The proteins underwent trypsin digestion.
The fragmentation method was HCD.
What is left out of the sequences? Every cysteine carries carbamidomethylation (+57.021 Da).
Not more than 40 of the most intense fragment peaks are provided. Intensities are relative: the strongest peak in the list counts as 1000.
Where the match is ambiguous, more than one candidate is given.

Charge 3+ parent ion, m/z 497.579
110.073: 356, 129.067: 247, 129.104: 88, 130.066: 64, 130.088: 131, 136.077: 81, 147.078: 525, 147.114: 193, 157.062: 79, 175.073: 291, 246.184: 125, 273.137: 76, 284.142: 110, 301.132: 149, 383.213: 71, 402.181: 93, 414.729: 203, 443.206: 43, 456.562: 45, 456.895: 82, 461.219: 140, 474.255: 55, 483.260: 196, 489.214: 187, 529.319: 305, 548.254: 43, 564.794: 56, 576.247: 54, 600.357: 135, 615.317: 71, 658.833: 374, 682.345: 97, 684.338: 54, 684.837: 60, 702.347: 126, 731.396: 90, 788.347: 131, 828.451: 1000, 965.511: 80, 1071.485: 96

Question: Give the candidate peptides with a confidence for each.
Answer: SSSTYHPMAPWVK
Confidence in the match: 99%

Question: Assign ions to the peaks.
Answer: {"110.073": "H immonium", "129.104": "y1-H2O", "130.088": "y1-NH3", "136.077": "Y immonium", "147.078": "a2", "147.114": "y1", "157.062": "b2-H2O", "175.073": "b2", "246.184": "y2", "273.137": "internal YH-CO", "284.142": "internal PW", "301.132": "internal YH", "383.213": "internal PWV", "402.181": "internal TYH", "414.729": "y7++", "483.260": "y8++", "489.214": "internal STYH", "529.319": "y4", "564.794": "y9++", "600.357": "y5", "615.317": "y10++", "658.833": "y11++", "682.345": "internal PMAPWV", "702.347": "y12++", "731.396": "y6", "828.451": "y7", "965.511": "y8"}

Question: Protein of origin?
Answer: Neuronal acetylcholine receptor subunit beta-3 (CHRNB3, Q05901), residues 324 to 336.

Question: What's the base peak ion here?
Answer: m/z 828.451 is assigned as y7, that is, the last 7 residues (PMAPWVK), charge 1+.

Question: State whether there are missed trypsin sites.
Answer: None.